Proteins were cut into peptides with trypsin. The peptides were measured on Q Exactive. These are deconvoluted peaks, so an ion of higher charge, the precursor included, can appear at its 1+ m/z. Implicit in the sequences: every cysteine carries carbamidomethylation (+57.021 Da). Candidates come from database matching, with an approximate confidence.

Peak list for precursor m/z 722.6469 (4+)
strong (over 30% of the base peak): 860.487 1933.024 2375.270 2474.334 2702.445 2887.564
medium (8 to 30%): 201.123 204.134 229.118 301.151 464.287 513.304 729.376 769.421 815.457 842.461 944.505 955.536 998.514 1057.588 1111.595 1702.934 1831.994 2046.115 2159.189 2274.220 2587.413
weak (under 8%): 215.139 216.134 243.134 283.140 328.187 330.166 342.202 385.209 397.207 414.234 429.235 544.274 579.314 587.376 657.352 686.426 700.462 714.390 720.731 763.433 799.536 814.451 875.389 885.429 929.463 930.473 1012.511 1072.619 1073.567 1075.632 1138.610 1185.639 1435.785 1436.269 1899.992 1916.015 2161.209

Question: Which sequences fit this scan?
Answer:
* GKDLVTDLLTEKELEQSKPALDFLGK | 99%

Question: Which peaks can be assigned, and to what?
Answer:
ion	m/z
y2	204.13
y4	464.29
y5	579.31
y7	763.43
y8	860.49
y15	1702.93
y16	1831.99
y17	1933.02
y18	2046.12
y19	2159.19
y20	2274.22
y21	2375.27
y22	2474.33
y23	2587.41
y24	2702.45
b3	301.15
b4	414.23
b5	513.30
b7	729.38
b8	842.46
b9	955.54
b11	1185.64
b17	1899.99
y17-NH3	1916.02
b3-H2O	283.14
b4-NH3	397.21
b14-H2O 2+	769.42
precursor	2887.56
internal-VT	201.12
internal-LT	215.14
internal-SK	216.13
internal-DL	229.12
internal-EL	243.13
internal-DLV	328.19
internal-TDL	330.17
internal-DLL	342.20
internal-DLVT	429.24
internal-PALDF	544.27

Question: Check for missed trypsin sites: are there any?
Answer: Cleavage was missed after K2 and K12, for a total of 2.

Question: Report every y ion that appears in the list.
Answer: y2, y4, y5, y7, y8, y15, y16, y17, y18, y19, y20, y21, y22, y23 and y24.

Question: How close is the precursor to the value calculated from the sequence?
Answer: Calc. m/z 722.6470, error -0.2 ppm.